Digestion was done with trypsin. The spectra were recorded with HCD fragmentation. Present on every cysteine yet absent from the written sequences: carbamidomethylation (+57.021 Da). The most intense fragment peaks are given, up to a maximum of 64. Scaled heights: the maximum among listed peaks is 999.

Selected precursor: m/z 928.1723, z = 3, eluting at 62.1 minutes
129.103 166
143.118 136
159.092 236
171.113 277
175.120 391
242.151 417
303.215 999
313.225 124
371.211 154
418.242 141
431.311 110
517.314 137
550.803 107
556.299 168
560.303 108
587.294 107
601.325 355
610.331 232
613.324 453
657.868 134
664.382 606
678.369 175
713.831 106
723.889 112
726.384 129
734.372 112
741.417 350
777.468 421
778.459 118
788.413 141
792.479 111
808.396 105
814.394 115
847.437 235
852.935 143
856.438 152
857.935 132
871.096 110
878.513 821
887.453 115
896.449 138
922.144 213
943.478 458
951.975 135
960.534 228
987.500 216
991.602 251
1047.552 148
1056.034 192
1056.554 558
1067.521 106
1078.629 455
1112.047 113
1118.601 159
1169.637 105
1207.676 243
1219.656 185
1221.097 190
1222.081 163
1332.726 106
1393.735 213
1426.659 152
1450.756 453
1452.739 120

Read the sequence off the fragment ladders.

From precursor m/z 928.1723 and charge 3+, the neutral mass comes to 2781.495 Da.

The y-ion series, read from the C-terminus, with a start of 19.018 (water plus a proton):
y1 175.120: +156.102 = R
y2 303.215: +128.095 = K
y3 418.242: +115.027 = D
y4 517.314: +99.072 = V
y5 664.382: +147.068 = F
y6 777.468: +113.086 = L/I
y7 878.513: +101.045 = T
y8 991.602: +113.089 = L/I
y9 1078.629: +87.027 = S
y10 1207.676: +129.047 = E
y12 1393.735: +186.059 = a mass that would fit A + D, or E + G
y13 1450.756: +57.021 = G
From: last y ion; to: whole peptide (MH+); difference: 1331.75 = a gap of unknown composition

Start at 1.007 (a proton) and follow the b series from the N-terminus:
b ion 587.294: +586.287 = a gap of unknown composition
b ion 734.372: +147.078 = F
b ion 847.437: +113.065 = L/I
b ion 960.534: +113.097 = L/I
b ion 1047.552: +87.018 = S
b ion 1118.601: +71.049 = A
b ion 1219.656: +101.055 = T
b ion 1332.726: +113.070 = L/I

From these steps alone: [gap 586.287]FLLSATLG[gap 186.059]ESLTLFVDKR. Leu and Ile weigh the same, so both are written L.

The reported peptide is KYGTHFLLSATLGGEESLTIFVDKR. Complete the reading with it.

Gap 586.287 -> KYGTH (586.286)
Gap 186.059 -> GE (186.064)
Whole peptide: calculated 2781.470 Da, measured 2781.495.

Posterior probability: 99%
Explained peaks: 175.120 y1; 303.215 y2; 418.242 y3; 517.314 y4; 550.803 b10-H2O++; 587.294 b5; 601.325 b11-H2O++; 610.331 b11++; 657.868 b12-H2O++; 664.382 y5; 723.889 b14++; 734.372 b6; 777.468 y6; 788.413 b15++; 847.437 b7; 852.935 b16++; 878.513 y7; 887.453 b17-H2O++; 896.449 b17++; 960.534 b8; 991.602 y8; 1047.552 b9; 1078.629 y9; 1118.601 b10; 1207.676 y10; 1219.656 b11; 1332.726 b12; 1393.735 y12; 1450.756 y13
Further peaks fit a co-eluting peptide: VAAVSDQHATSPFDWLLSDKGPFHR [z=3] - 171.113 b2; 242.151 b3; 556.299 y4; 613.324 y5; 741.417 y6; 808.396 b8; 943.478 y8; 1067.521 b11; 1426.659 b14